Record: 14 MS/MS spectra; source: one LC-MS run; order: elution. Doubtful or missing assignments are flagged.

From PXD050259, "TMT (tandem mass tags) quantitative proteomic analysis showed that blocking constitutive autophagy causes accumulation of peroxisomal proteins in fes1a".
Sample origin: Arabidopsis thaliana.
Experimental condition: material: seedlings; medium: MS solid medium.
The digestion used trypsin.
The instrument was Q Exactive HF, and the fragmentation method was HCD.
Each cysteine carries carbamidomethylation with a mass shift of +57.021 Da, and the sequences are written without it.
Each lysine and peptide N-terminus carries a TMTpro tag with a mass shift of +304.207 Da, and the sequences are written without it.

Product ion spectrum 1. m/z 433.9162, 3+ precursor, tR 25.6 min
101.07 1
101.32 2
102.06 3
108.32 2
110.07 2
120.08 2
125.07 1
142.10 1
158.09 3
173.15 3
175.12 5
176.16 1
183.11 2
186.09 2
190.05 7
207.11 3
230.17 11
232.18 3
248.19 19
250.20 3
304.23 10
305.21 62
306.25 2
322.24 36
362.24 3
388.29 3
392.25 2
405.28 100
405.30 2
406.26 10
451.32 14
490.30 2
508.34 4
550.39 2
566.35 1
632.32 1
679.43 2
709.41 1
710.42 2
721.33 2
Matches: unknown

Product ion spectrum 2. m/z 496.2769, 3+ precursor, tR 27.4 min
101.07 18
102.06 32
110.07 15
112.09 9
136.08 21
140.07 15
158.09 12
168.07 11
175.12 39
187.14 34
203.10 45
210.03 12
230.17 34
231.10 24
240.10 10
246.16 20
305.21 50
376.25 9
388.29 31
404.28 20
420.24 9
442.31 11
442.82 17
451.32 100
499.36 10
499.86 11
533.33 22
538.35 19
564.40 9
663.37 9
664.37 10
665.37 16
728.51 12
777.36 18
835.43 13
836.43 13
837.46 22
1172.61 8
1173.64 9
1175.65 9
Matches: unassigned

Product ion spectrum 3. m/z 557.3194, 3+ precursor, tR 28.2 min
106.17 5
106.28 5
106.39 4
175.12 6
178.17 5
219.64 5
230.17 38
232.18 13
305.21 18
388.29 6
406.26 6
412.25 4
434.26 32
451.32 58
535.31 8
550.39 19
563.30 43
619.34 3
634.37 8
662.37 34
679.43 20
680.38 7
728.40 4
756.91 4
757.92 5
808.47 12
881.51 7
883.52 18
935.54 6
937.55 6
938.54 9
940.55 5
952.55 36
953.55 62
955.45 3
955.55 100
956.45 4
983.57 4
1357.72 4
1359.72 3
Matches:
* NAELDSEKR: uncertain
Annotation: 175.12 (y1), 305.21 (tag ion), 412.25 (y4^2), 619.34 (b3), 938.54 (y5)

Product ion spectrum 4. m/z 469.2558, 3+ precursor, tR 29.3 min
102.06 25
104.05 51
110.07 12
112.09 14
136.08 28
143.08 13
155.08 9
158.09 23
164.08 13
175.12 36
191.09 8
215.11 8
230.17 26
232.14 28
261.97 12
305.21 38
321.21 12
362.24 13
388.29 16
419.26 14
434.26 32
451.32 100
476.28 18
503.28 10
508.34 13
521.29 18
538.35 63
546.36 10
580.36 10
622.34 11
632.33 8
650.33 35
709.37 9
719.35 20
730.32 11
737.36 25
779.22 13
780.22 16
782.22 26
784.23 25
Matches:
* ESESMSK: probable
Bonds covered: 6 of 6
Annotation: 102.06 (Imm-E), 104.05 (Imm-M), 305.21 (tag ion), 434.26 (b1), 451.32 (y1), 503.28 (b2-H2O), 521.29 (b2), 538.35 (y2), 622.34 (a3), 650.33 (b3), 709.37 (a4), 719.35 (b4-H2O), 737.36 (b4)

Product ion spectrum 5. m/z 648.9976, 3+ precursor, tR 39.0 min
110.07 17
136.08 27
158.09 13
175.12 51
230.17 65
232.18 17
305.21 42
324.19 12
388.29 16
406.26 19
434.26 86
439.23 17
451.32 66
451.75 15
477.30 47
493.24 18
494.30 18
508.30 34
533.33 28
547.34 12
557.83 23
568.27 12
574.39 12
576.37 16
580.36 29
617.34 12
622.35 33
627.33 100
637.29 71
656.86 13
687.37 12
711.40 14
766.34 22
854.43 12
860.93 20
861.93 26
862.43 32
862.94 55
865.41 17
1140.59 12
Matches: unidentified

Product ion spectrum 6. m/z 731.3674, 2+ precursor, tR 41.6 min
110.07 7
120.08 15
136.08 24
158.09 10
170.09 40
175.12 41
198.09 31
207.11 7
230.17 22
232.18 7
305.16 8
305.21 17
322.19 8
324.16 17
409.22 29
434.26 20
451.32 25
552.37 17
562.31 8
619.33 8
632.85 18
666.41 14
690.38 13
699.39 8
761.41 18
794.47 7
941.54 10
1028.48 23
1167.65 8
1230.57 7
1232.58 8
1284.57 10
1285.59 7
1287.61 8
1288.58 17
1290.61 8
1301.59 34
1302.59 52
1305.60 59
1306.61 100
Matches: none found

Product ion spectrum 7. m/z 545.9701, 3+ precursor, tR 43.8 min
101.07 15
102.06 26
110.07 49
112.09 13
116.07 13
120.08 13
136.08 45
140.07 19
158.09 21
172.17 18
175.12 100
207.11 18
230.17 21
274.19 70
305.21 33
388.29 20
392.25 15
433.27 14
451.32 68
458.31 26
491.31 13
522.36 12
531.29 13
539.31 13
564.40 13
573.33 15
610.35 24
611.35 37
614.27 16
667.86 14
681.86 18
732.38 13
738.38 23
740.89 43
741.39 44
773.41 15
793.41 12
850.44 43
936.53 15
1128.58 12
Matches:
* SVSERLEQEVR: probable
Bonds covered: 6 of 10
Annotation: 101.07 (Imm-Q), 102.06 (Imm-E), 112.09 (Imm-R-NH3), 158.09 (y1-NH3), 175.12 (y1), 274.19 (y2), 305.21 (tag ion), 392.25 (b1), 491.31 (b2), 531.29 (y4), 681.86 (b9^2), 773.41 (y6)

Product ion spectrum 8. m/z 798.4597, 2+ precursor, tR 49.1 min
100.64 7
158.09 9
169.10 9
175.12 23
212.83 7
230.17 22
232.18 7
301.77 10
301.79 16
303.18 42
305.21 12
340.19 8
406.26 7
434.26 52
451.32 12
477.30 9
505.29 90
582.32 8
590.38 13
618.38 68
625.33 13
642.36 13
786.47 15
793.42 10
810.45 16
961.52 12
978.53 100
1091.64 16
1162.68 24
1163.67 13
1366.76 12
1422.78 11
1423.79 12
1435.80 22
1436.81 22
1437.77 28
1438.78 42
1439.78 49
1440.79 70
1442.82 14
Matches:
* EAIPAPAPIEQR: probable
Bonds covered: 7 of 11
Protein: L-galactono-1,4-lactone dehydrogenase, mitochondrial (GLDH, Q9SU56)
Taxon: Arabidopsis thaliana
Annotation: 158.09 (y1-NH3), 169.10 (internal PA), 175.12 (y1), 303.18 (y2), 305.21 (tag ion), 340.19 (internal PIE), 406.26 (a1), 434.26 (b1), 477.30 (a2), 505.29 (b2), 590.38 (a3), 618.38 (b3), 625.33 (y5-NH3), 642.36 (y5), 786.47 (b5), 793.42 (y7-NH3), 810.45 (y7), 961.52 (y9-NH3), 978.53 (y9)

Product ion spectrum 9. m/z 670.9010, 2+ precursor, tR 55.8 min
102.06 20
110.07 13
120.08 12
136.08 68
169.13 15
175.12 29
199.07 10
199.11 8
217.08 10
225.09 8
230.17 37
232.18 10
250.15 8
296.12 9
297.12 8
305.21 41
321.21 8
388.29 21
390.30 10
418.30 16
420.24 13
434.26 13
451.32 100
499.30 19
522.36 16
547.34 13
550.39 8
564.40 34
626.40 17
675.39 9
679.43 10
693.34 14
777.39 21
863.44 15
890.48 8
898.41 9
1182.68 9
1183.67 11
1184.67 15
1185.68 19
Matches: unknown

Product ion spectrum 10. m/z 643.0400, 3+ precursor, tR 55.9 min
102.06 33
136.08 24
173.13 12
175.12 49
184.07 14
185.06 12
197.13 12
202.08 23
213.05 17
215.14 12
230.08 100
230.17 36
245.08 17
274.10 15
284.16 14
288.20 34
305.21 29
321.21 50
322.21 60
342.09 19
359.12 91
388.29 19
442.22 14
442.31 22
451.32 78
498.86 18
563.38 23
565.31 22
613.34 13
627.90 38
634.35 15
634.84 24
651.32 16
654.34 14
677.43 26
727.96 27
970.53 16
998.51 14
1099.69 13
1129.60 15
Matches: unknown

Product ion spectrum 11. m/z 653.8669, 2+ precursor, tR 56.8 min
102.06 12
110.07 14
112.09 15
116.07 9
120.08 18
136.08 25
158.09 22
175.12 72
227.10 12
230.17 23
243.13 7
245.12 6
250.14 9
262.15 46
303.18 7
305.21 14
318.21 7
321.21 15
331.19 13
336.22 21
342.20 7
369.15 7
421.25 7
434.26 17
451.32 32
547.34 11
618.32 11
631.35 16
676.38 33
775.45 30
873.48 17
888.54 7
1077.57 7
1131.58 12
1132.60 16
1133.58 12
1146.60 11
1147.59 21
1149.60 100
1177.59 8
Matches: none found

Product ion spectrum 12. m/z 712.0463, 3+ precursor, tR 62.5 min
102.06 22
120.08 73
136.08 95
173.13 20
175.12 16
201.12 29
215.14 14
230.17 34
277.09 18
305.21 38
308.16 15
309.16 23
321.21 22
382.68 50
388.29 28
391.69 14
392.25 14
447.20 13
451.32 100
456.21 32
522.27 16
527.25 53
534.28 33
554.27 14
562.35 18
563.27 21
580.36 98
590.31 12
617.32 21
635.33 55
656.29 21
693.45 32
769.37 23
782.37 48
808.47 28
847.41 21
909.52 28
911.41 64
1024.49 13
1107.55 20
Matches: no peptide assigned

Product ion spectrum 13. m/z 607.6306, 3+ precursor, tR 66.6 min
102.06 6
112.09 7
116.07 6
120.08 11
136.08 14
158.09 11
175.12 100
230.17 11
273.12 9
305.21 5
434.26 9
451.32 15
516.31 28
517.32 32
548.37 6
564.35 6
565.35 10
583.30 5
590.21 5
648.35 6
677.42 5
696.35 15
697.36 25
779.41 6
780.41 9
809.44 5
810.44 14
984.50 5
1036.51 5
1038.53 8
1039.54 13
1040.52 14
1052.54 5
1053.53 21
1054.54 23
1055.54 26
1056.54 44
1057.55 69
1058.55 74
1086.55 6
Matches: no reliable match

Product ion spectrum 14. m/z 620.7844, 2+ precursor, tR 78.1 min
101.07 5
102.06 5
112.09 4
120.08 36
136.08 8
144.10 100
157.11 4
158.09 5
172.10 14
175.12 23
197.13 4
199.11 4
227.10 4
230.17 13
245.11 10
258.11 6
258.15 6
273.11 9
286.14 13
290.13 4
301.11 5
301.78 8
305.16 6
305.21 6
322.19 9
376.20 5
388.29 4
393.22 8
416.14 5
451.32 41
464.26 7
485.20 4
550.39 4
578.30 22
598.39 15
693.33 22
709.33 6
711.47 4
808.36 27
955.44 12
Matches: not identified